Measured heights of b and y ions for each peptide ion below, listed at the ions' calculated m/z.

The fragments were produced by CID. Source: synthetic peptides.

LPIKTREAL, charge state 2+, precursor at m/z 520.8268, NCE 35
203.139; 1 (y2)
211.144; 8 (b2)
277.189; 1 (b5²⁺)
295.169; 1 (y5²⁺)
324.228; 4 (b3)
332.182; 1 (y3)
355.240; 1 (b6²⁺)
359.216; 3 (y6²⁺)
415.758; 9 (y7²⁺)
419.761; 6 (b7²⁺)
452.323; 4 (b4)
455.279; 19 (b8²⁺)
464.285; 100 (y8²⁺)
488.283; 4 (y4)
553.371; 1 (b5)
589.330; 22 (y5)
709.472; 1 (b6)
717.425; 26 (y6)
830.509; 15 (y7)
838.515; 1 (b7)
909.552; 1 (b8)
927.562; 3 (y8)

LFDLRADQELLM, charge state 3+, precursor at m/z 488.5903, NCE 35
150.058; 6 (y1)
261.160; 49 (b2)
263.142; 100 (y2)
323.190; 8 (b5²⁺)
376.187; 16 (b3)
376.226; 16 (y3)
416.222; 4 (b7²⁺)
480.251; 14 (b8²⁺)
488.250; 1 (y8²⁺)
505.269; 1 (y4)
601.314; 4 (b10²⁺)
602.306; 2 (y10²⁺)
645.372; 2 (b5)
657.856; 14 (b11²⁺)
675.840; 100 (y11²⁺)
716.409; 36 (b6)
748.355; 43 (y6)
819.392; 1 (y7)
831.436; 1 (b7)
959.495; 1 (b8)
975.493; 1 (y8)
1088.537; 1 (b9)
1088.577; 1 (y9)

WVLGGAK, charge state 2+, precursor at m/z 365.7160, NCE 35
147.113; 1 (y1)
218.150; 1 (y2)
223.142; 1 (y5²⁺)
272.676; 1 (y6²⁺)
275.171; 1 (y3)
286.155; 40 (b2)
332.193; 9 (y4)
399.239; 3 (b3)
445.277; 100 (y5)
456.261; 1 (b4)
513.282; 1 (b5)
544.345; 16 (y6)
584.319; 1 (b6)

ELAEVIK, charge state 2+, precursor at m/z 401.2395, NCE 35
147.113; 28 (y1)
243.134; 4 (b2)
260.197; 51 (y2)
280.176; 3 (y5²⁺)
314.171; 1 (b3)
336.718; 1 (y6²⁺)
359.265; 100 (y3)
488.308; 18 (y4)
542.282; 1 (b5)
559.345; 24 (y5)
655.366; 1 (b6)
672.429; 1 (y6)

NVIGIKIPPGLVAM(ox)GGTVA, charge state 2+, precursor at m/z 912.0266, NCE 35
290.171; 1 (y3)
327.203; 2 (b3)
384.224; 3 (b4)
404.214; 1 (y5)
495.311; 1 (b10²⁺)
497.308; 9 (b5)
551.249; 3 (y6)
601.387; 1 (b12²⁺)
622.286; 7 (y7)
625.403; 9 (b6)
636.906; 1 (b13²⁺)
710.423; 6 (b14²⁺)
720.418; 6 (y15²⁺)
721.355; 7 (y8)
738.487; 100 (b7)
748.929; 5 (y16²⁺)
767.445; 7 (b16²⁺)
805.471; 9 (y17²⁺)
817.969; 28 (b17²⁺)
834.439; 1 (y9)
835.540; 6 (b8)
855.005; 1 (y18²⁺)
867.503; 83 (b18²⁺)
891.460; 1 (y10)
932.593; 1 (b9)
988.513; 5 (y11)
989.614; 3 (b10)
1085.566; 96 (y12)
1102.698; 5 (b11)
1198.650; 10 (y13)
1201.767; 13 (b12)
1272.804; 6 (b13)
1326.745; 9 (y14)
1419.839; 5 (b14)
1439.829; 2 (y15)
1476.861; 1 (b15)
1496.850; 7 (y16)
1533.882; 1 (b16)
1609.935; 1 (y17)
1634.930; 1 (b17)

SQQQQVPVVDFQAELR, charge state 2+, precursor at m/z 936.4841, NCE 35
288.203; 1 (y2)
344.156; 1 (b3)
417.246; 1 (y3)
472.215; 2 (b4)
488.283; 2 (y4)
489.256; 1 (y8²⁺)
600.274; 3 (b5)
616.341; 2 (y5)
636.851; 1 (y11²⁺)
699.342; 28 (b6)
763.410; 5 (y6)
764.910; 1 (y13²⁺)
796.395; 1 (b7)
828.939; 4 (y14²⁺)
878.437; 12 (y7)
895.463; 5 (b8)
977.505; 8 (y8)
994.532; 7 (b9)
1076.573; 1 (y9)
1109.559; 2 (b10)
1173.626; 100 (y10)
1256.627; 1 (b11)
1272.695; 12 (y11)
1384.686; 2 (b12)
1400.753; 5 (y12)
1455.723; 1 (b13)
1528.812; 2 (y13)
1584.765; 2 (b14)
1656.870; 1 (y14)
1697.849; 2 (b15)

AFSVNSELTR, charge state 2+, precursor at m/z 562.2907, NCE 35
175.119; 3 (y1)
219.113; 20 (b2)
276.167; 12 (y2)
303.166; 1 (y5²⁺)
306.145; 12 (b3)
360.188; 3 (y6²⁺)
389.251; 14 (y3)
405.213; 6 (b4)
409.722; 1 (y7²⁺)
453.238; 15 (y8²⁺)
518.293; 14 (y4)
519.256; 9 (b5)
526.772; 9 (y9²⁺)
605.325; 28 (y5)
606.288; 8 (b6)
719.368; 78 (y6)
735.331; 3 (b7)
818.437; 22 (y7)
848.415; 5 (b8)
905.469; 100 (y8)
949.463; 4 (b9)
1052.537; 1 (y9)

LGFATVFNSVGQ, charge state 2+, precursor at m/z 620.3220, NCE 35
204.098; 17 (y2)
303.166; 5 (y3)
318.181; 4 (b3)
389.218; 10 (b4)
390.198; 35 (y4)
490.266; 19 (b5)
504.241; 57 (y5)
589.334; 98 (b6)
651.310; 100 (y6)
736.403; 46 (b7)
750.378; 29 (y7)
850.446; 19 (b8)
851.426; 27 (y8)
922.463; 5 (y9)
937.478; 11 (b9)
1036.546; 42 (b10)
1069.531; 1 (y10)
1093.568; 24 (b11)
1126.553; 2 (y11)

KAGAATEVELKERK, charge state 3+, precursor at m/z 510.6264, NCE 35
147.113; 1 (y1)
152.111; 1 (y2²⁺)
200.121; 1 (b5²⁺)
200.139; 1 (b2)
250.645; 1 (b6²⁺)
257.161; 1 (b3)
280.679; 1 (y4²⁺)
303.214; 6 (y2)
315.166; 1 (b7²⁺)
328.198; 3 (b4)
337.221; 16 (y5²⁺)
364.701; 1 (b8²⁺)
399.235; 1 (b5)
401.743; 2 (y6²⁺)
429.222; 1 (b9²⁺)
432.257; 9 (y3)
451.277; 13 (y7²⁺)
485.764; 4 (b10²⁺)
515.798; 1 (y8²⁺)
549.811; 1 (b11²⁺)
560.352; 8 (y4)
566.322; 5 (y9²⁺)
601.841; 10 (y10²⁺)
614.333; 5 (b12²⁺)
629.325; 9 (b7)
637.359; 10 (y11²⁺)
665.870; 43 (y12²⁺)
673.436; 7 (y5)
692.383; 30 (b13²⁺)
701.388; 100 (y13²⁺)
728.394; 2 (b8)
802.478; 4 (y6)
857.436; 7 (b9)
901.547; 2 (y7)
970.520; 3 (b10)
1030.589; 1 (y8)
1098.615; 1 (b11)
1131.637; 1 (y9)
1202.674; 1 (y10)
1273.711; 1 (y11)

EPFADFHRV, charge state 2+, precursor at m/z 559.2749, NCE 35
227.103; 1 (b2)
274.187; 26 (y2)
337.174; 2 (y5²⁺)
372.693; 9 (y6²⁺)
374.171; 2 (b3)
411.246; 23 (y3)
445.208; 16 (b4)
446.227; 48 (y7²⁺)
494.754; 54 (y8²⁺)
500.735; 100 (b8²⁺)
673.342; 26 (y5)
707.304; 2 (b6)
744.379; 11 (y6)
844.362; 3 (b7)
891.447; 7 (y7)
988.500; 1 (y8)
1000.464; 1 (b8)

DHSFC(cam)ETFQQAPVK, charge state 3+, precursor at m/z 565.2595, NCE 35
170.566; 1 (b3²⁺)
172.121; 1 (y3²⁺)
244.100; 14 (b4²⁺)
246.181; 4 (y2)
253.093; 5 (b2)
271.668; 2 (y5²⁺)
324.116; 4 (b5²⁺)
335.698; 5 (y6²⁺)
340.125; 3 (b3)
343.234; 42 (y3)
388.637; 6 (b6²⁺)
409.232; 30 (y7²⁺)
414.271; 44 (y4)
439.161; 28 (b7²⁺)
459.756; 14 (y8²⁺)
487.194; 11 (b4)
512.695; 30 (b8²⁺)
524.277; 13 (y9²⁺)
542.330; 54 (y5)
576.724; 35 (b9²⁺)
604.292; 10 (y10²⁺)
640.754; 40 (b10²⁺)
647.224; 10 (b5)
670.388; 100 (y6)
676.272; 83 (b11²⁺)
677.827; 40 (y11²⁺)
721.343; 7 (y12²⁺)
774.333; 67 (b13²⁺)
776.267; 18 (b6)
817.457; 27 (y7)
877.315; 23 (b7)
918.504; 6 (y8)
1024.383; 7 (b8)
1047.547; 1 (y9)
1152.442; 1 (b9)
1207.578; 1 (y10)
1280.500; 1 (b10)
1351.537; 1 (b11)

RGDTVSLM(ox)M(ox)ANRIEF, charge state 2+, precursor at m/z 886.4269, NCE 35
295.129; 2 (y2)
329.157; 68 (b3)
408.213; 1 (y3)
430.204; 4 (b4)
512.234; 2 (b9²⁺)
522.236; 1 (y8²⁺)
529.273; 8 (b5)
564.314; 9 (y4)
604.774; 2 (b11²⁺)
616.305; 9 (b6)
622.294; 1 (y10²⁺)
678.357; 6 (y5)
682.824; 31 (b12²⁺)
722.352; 4 (y12²⁺)
729.389; 11 (b7)
749.394; 31 (y6)
803.887; 100 (b14²⁺)
808.376; 14 (y14²⁺)
876.424; 17 (b8)
896.429; 2 (y7)
1023.460; 4 (b9)
1043.465; 1 (y8)
1094.497; 4 (b10)
1156.549; 2 (y9)
1208.540; 4 (b11)
1243.581; 2 (y10)
1342.649; 4 (y11)
1364.641; 2 (b12)
1443.697; 70 (y12)
1477.725; 4 (b13)
1558.724; 6 (y13)
1615.745; 1 (y14)

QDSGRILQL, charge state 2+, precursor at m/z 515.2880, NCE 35
244.093; 12 (b2)
260.160; 29 (y2)
272.627; 1 (b5²⁺)
321.719; 1 (y5²⁺)
331.125; 2 (b3)
350.229; 1 (y6²⁺)
373.245; 10 (y3)
385.711; 7 (b7²⁺)
388.146; 1 (b4)
393.745; 6 (y7²⁺)
449.741; 100 (b8²⁺)
451.259; 1 (y8²⁺)
486.329; 9 (y4)
544.247; 4 (b5)
642.430; 3 (y5)
657.331; 9 (b6)
699.451; 7 (y6)
770.416; 32 (b7)
786.483; 25 (y7)
898.474; 4 (b8)
901.510; 3 (y8)

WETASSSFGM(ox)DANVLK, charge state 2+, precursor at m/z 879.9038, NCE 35
260.197; 5 (y2)
316.129; 10 (b2)
359.265; 14 (y3)
417.177; 15 (b3)
432.218; 2 (y8²⁺)
473.308; 18 (y4)
488.214; 7 (b4)
544.345; 21 (y5)
549.268; 3 (y10²⁺)
575.246; 7 (b5)
636.300; 7 (y12²⁺)
659.372; 25 (y6)
662.278; 11 (b6)
671.819; 6 (y13²⁺)
722.343; 56 (y14²⁺)
749.310; 19 (b7)
786.864; 4 (y15²⁺)
806.408; 18 (y7)
863.429; 100 (y8)
896.378; 8 (b8)
953.400; 6 (b9)
1010.498; 52 (y9)
1097.530; 51 (y10)
1100.435; 6 (b10)
1184.562; 52 (y11)
1215.462; 15 (b11)
1271.594; 45 (y12)
1286.499; 10 (b12)
1342.631; 19 (y13)
1400.542; 8 (b13)
1443.678; 33 (y14)
1499.611; 15 (b14)
1572.721; 1 (y15)
1612.695; 15 (b15)